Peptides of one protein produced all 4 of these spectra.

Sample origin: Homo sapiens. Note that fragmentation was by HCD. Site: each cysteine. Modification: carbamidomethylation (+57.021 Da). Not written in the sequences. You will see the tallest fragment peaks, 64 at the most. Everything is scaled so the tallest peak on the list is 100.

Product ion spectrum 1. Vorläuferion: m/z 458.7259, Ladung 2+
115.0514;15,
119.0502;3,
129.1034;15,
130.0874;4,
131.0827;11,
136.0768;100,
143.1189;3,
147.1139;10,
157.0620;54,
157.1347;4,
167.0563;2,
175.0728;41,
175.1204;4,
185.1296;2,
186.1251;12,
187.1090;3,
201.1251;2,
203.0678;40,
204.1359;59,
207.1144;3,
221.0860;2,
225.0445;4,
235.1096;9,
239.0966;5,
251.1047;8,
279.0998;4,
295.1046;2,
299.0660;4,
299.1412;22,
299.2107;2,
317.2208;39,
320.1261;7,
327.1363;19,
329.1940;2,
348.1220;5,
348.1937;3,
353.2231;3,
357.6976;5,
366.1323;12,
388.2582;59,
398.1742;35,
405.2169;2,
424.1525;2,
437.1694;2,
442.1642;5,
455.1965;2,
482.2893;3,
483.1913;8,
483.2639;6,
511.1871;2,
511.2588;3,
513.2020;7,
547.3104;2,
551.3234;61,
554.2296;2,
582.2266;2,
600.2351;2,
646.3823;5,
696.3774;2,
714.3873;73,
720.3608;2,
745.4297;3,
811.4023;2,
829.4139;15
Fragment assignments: 147.11: y1 +K | 204.14: y2 +G | 317.22: y3 +I | 388.26: y4 +A | 551.32: y5 +Y | 714.39: y6 +Y | 357.70: y6 2+ | 829.41: y7 +D | 203.07: b2 +SD | 366.13: b3 +Y | 600.24: b5 +YA | 129.10: y1-H2O | 130.09: y1-NH3 | 186.13: y2-H2O | 187.11: y2-NH3 | 299.21: y3-H2O | 811.40: y7-H2O | 348.12: b3-H2O | 511.19: b4-H2O | 582.23: b5-H2O | 175.07: a2 | 157.13: internal-AI-CO | 185.13: internal-AI | 207.11: internal-YA-CO | 235.11: internal-YA | 251.10: internal-DY-CO | 279.10: internal-DY | 299.14: internal-YY-CO | 327.14: internal-YY | 348.19: internal-YAI | 398.17: internal-YYA | 405.22: internal-YAIG | 442.16: internal-DYY | 511.26: internal-YYAI | 513.20: internal-DYYA | 136.08: immonium Y
Peptide call: SDYYAIGK, 99%

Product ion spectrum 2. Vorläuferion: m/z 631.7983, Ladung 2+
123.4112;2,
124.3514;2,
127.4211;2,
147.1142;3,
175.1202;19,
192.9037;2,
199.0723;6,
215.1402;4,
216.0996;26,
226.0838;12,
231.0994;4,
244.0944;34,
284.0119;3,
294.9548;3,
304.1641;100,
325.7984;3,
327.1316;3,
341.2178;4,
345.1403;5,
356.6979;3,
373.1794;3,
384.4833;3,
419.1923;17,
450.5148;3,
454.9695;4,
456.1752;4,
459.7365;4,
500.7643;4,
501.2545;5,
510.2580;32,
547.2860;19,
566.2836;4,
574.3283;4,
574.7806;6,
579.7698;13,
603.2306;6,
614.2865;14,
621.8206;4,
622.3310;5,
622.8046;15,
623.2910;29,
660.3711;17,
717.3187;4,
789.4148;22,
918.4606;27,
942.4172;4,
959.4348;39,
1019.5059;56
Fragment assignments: 175.12: y1 +R | 304.16: y2 +E | 419.19: y3 +D | 547.29: y4 +K | 660.37: y5 +I | 789.41: y6 +E | 918.46: y7 +E | 459.74: y7 2+ | 1019.51: y8 +T | 510.26: y8 2+ | 574.78: y9 2+ +E | 244.09: b2 +NE | 345.14: b3 +T | 603.23: b5 +EE | 959.43: b8 +IKD | 501.25: y8-H2O 2+ | 226.08: b2-H2O | 327.13: b3-H2O | 456.18: b4-H2O | 942.42: b8-NH3 | 216.10: a2 | 623.29: precursor-NH3 2+ | 231.10: internal-ET
Peptide call: NETEEIKDER, 99%

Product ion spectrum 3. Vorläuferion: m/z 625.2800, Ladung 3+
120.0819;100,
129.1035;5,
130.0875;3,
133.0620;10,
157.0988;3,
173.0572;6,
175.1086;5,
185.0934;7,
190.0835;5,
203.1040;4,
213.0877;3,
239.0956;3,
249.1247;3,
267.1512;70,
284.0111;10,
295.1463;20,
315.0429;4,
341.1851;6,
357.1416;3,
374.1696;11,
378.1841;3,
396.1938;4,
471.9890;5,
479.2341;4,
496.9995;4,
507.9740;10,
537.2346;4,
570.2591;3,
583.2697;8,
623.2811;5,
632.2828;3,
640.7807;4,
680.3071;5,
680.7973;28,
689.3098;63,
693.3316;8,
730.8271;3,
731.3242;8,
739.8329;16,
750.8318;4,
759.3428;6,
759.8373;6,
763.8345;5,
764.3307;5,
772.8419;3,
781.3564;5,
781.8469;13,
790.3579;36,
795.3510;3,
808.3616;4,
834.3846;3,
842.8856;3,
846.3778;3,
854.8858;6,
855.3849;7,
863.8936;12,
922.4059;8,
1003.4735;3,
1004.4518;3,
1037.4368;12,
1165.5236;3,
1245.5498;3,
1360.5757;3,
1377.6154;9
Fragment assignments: 133.06: y1 +N | 190.08: y2 +G | 374.17: y4 +PS | 537.23: y5 +Y | 693.33: y6 +R | 808.36: y7 +D | 922.41: y8 +N | 1037.44: y9 +D | 1165.52: y10 +K | 583.27: y10 2+ | 640.78: y11 2+ +D | 1377.62: y12 +P | 689.31: y12 2+ | 739.83: y13 2+ +T | 790.36: y14 2+ +T | 863.89: y15 2+ +F | 295.15: b2 +FF | 396.19: b3 +T | 842.89: b14 2+ | 173.06: y2-NH3 | 357.14: y4-NH3 | 1360.58: y12-NH3 | 680.31: y12-H2O 2+ | 680.80: y12-NH3 2+ | 730.83: y13-H2O 2+ | 731.32: y13-NH3 2+ | 781.36: y14-H2O 2+ | 781.85: y14-NH3 2+ | 854.89: y15-H2O 2+ | 855.38: y15-NH3 2+ | 378.18: b3-H2O | 479.23: b4-H2O | 834.38: b14-NH3 2+ | 267.15: a2 | 157.10: internal-PS-CO | 175.11: internal-TT-CO | 185.09: internal-PS | 203.10: internal-TT | 213.09: internal-PD | 249.12: internal-FT | 341.19: internal-PDK | 570.26: internal-PDKDN | 120.08: immonium F
Peptide call: FFTTPDKDNDRYPSGN, 90%

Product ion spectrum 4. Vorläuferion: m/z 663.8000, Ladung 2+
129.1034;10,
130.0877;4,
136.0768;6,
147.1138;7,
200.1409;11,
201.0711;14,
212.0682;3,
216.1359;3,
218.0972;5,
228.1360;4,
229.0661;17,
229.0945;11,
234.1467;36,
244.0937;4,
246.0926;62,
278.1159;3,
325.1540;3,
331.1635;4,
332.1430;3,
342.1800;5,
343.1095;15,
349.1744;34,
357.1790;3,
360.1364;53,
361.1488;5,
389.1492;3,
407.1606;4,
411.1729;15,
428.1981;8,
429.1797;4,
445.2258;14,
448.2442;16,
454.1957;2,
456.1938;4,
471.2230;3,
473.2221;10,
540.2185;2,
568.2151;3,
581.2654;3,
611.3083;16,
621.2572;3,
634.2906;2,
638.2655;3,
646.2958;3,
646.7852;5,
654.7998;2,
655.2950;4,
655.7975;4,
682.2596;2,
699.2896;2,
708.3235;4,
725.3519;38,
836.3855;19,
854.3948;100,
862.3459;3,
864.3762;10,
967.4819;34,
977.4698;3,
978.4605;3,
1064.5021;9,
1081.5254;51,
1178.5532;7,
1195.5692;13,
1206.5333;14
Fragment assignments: 147.11: y1 +K | 234.15: y2 +S | 349.17: y3 +D | 448.24: y4 +V | 611.31: y5 +Y | 725.35: y6 +N | 854.39: y7 +E | 967.48: y8 +I | 1081.53: y9 +N | 1195.57: y10 +N | 246.09: b2 +MN | 360.14: b3 +N | 473.22: b4 +I | 129.10: y1-H2O | 130.09: y1-NH3 | 216.14: y2-H2O | 331.16: y3-H2O | 708.32: y6-NH3 | 836.39: y7-H2O | 1064.50: y9-NH3 | 229.07: b2-NH3 | 343.11: b3-NH3 | 456.19: b4-NH3 | 862.35: b7-NH3 | 218.10: a2 | 332.14: a3 | 445.23: a4 | 654.80: precursor-H2O 2+ | 655.30: precursor-NH3 2+ | 200.14: internal-NI-CO | 228.14: internal-NI | 229.09: internal-NN | 244.09: internal-EN | 278.12: internal-NY | 342.18: internal-NNI | 357.18: internal-NIE | 389.15: internal-ENY-H2O | 407.16: internal-ENY | 471.22: internal-NNIE | 136.08: immonium Y | 655.80: precursor-NH3 2+ isotope
Peptide call: MNNIENYVDSK, 90%

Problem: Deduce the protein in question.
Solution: Fibroleukin (FGL2, Q14314).

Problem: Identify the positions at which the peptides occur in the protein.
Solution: NETEEIKDER (25-34), MNNIENYVDSK (166-176), SDYYAIGK (214-221), FFTTPDKDNDRYPSGN (355-370).

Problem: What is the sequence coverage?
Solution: The sequence coverage is 45 of 439 residues, equal to 10%.